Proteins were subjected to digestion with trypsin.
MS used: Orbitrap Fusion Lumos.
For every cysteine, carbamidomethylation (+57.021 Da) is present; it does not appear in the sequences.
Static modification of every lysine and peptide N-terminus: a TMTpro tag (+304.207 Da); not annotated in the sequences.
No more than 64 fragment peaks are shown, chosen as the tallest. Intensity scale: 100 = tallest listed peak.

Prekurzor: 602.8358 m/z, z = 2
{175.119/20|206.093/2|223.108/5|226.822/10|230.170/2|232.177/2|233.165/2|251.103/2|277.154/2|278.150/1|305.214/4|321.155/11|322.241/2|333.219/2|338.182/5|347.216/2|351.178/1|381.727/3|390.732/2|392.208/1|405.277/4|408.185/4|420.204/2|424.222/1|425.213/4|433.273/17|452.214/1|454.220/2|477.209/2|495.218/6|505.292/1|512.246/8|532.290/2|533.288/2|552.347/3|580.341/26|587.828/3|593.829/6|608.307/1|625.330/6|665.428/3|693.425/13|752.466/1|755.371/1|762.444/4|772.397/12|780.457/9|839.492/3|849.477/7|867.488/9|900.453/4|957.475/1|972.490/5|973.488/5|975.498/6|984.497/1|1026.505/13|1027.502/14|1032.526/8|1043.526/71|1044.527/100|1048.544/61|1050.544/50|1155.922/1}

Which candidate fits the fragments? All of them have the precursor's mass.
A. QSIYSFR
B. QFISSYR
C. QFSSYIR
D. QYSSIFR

B, that is, QFISSYR. The matched b and y ions number 3 for A, 11 for B, 5 for C and 3 for D.

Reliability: 0.99
Assigned peaks: 175.119 = y1; 305.214 = whole tag; 321.155 = y2-NH3; 338.182 = y2; 405.277 = a1; 408.185 = y3-NH3; 425.213 = y3; 433.273 = b1; 495.218 = y4-NH3; 512.246 = y4; 552.347 = a2; 580.341 = b2; 593.829 = p-H2O²⁺; 608.307 = y5-NH3; 625.330 = y5; 665.428 = a3; 693.425 = b3; 752.466 = a4; 755.371 = y6-NH3; 762.444 = b4-H2O; 772.397 = y6; 780.457 = b4; 839.492 = a5; 849.477 = b5-H2O; 867.488 = b5